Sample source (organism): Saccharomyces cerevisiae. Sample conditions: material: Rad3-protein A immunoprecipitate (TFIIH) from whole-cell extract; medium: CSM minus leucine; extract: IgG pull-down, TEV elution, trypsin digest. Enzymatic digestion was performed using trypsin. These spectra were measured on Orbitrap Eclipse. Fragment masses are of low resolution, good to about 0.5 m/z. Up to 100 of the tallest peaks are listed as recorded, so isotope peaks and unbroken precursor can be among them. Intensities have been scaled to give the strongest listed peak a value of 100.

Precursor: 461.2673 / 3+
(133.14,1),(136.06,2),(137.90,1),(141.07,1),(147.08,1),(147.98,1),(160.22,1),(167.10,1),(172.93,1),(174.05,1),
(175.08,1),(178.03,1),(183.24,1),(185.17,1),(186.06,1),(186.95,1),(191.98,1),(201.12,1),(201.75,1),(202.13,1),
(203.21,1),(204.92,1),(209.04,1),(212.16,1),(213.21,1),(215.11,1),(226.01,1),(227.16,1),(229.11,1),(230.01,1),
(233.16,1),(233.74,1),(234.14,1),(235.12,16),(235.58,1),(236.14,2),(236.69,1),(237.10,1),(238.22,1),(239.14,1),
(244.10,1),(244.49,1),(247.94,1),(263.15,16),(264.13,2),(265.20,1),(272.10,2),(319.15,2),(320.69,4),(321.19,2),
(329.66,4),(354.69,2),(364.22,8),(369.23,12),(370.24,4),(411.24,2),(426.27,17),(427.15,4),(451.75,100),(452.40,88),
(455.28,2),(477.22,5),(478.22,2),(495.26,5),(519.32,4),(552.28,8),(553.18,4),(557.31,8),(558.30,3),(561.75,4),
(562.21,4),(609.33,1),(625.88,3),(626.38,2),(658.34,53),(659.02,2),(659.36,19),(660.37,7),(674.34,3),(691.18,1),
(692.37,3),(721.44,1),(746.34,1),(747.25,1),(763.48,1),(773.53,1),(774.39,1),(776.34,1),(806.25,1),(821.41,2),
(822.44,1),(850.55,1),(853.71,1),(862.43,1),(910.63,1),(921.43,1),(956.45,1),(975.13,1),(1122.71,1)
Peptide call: MKVLHVISETPK
Estimated confidence: very likely, 90%
Modifications: none | Chemical formula: C62H108N16O17S | Theoretical neutral mass: 1380.7799 Da | Protein match: General transcription and DNA repair factor IIH helicase subunit XPD/RAD3 (RAD3, P06839) | Protein positions: 346-357 | Organism: Saccharomyces cerevisiae
Peak labels: {"674.34": "y6", "561.75": "y10 2+", "625.88": "y11 2+", "354.69": "b6 2+", "411.24": "b7 2+", "519.32": "b9 2+", "369.23": "y10-H2O 3+ or y10-NH3 3+"}